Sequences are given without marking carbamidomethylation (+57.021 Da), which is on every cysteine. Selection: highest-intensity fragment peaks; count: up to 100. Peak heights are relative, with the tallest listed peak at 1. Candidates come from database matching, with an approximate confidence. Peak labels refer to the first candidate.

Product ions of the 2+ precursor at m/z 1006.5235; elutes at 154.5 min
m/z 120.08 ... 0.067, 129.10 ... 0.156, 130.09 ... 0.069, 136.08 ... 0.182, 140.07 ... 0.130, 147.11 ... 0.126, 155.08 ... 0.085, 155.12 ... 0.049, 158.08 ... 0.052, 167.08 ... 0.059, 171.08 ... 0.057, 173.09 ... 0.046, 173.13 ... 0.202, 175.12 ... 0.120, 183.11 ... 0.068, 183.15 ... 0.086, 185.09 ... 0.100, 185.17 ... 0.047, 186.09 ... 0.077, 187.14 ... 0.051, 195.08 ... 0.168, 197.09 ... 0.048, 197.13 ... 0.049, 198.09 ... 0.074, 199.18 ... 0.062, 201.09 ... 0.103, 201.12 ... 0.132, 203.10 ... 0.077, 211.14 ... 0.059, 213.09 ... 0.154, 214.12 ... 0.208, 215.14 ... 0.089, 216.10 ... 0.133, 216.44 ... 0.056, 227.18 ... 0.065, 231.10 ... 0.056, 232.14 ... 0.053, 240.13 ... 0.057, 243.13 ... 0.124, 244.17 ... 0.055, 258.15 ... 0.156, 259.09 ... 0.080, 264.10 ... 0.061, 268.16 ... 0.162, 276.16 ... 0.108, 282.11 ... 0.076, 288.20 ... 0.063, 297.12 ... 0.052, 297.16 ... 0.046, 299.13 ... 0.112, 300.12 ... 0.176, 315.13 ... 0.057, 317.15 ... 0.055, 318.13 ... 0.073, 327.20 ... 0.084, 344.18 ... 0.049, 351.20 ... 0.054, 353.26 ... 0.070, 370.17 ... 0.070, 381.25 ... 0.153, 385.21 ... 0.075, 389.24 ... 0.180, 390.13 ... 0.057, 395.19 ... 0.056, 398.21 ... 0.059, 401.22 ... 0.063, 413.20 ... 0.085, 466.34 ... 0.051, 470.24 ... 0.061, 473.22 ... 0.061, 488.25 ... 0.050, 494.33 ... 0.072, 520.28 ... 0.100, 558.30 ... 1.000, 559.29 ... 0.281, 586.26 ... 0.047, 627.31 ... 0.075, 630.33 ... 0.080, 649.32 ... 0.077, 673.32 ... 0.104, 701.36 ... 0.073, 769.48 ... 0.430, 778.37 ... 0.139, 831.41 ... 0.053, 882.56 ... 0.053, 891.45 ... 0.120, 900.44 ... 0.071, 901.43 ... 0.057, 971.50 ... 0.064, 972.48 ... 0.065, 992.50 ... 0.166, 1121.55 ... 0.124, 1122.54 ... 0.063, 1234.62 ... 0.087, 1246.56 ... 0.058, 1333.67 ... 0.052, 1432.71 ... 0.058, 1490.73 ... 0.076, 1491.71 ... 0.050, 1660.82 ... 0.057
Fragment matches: 769.48 y7; 173.13 a2; 136.08 imm(Y); 389.24 y3; 129.10 y1-H2O; 258.15 y2-H2O; 201.12 b2; 147.11 y1; 276.16 y2; 130.09 y1-NH3; 183.11 b2-H2O; 120.08 imm(F); 398.21 b4-H2O; 882.56 y8; 297.16 b3-H2O
Plausible peptides:
1. VTNTAYEM(ox)GFLPLGLIEK: 90%
Modifications: oxidation on M8 | Monoisotopic mass: 2011.0336 Da | Intensity explained: 20% | Bonds covered: 6 of 17 | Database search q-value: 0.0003 | Source protein: Branched-chain amino acid transport system carrier protein (PMI1599, B4EYB3) | Location: 98-115 | Taxon: Proteus mirabilis

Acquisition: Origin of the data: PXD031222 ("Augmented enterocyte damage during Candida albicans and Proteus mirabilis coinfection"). The study's record names Candida albicans and Proteus mirabilis HI4320. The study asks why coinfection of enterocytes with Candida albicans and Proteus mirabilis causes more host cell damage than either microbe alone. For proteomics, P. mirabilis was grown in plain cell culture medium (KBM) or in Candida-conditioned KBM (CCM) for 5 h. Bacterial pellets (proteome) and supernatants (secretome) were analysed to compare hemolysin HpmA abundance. Sample conditions: strain: HI4320; medium: KBM cell culture medium; treatment: none (unconditioned medium); time: 5 h. Digestion protease: trypsin. The instrument used was Q Exactive HF.